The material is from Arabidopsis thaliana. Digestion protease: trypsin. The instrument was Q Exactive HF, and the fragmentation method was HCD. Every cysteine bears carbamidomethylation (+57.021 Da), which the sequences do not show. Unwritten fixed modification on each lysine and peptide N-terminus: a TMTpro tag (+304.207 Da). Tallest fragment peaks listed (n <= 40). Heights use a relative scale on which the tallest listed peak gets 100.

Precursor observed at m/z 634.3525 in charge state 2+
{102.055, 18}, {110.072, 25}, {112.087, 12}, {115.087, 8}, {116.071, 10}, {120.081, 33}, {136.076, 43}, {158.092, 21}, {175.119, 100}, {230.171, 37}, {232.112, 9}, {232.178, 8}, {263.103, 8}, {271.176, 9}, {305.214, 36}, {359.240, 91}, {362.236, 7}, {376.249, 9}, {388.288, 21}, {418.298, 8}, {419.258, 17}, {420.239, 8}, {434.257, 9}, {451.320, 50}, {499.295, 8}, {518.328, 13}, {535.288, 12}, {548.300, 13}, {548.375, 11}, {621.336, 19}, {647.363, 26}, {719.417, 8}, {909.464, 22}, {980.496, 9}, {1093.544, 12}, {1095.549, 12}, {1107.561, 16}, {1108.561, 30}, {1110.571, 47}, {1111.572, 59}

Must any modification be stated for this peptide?
Negative.

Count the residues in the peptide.
8 residues long.

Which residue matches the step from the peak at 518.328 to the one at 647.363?
Delta = 129.035; match: glutamate (E) (residue mass 129.043).

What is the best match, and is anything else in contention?
NVEFDALR
Conf.: confident, 99%

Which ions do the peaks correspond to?
102.055: E immonium; 112.087: R-NH3 immonium; 120.081: F immonium; 158.092: y1-NH3; 175.119: y1; 271.176: y2-NH3; 305.214: tag ion; 359.240: y3; 419.258: b1; 518.328: b2; 621.336: y5; 647.363: b3; 909.464: b5; 980.496: b6

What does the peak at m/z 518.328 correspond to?
m/z 518.328 is due to b2, that is, the first 2 residues (NV), charge 1+.

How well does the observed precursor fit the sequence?
Calculated m/z 634.3519 implies an error of +0.9 ppm.

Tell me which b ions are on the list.
b1, b2, b3, b5 and b6.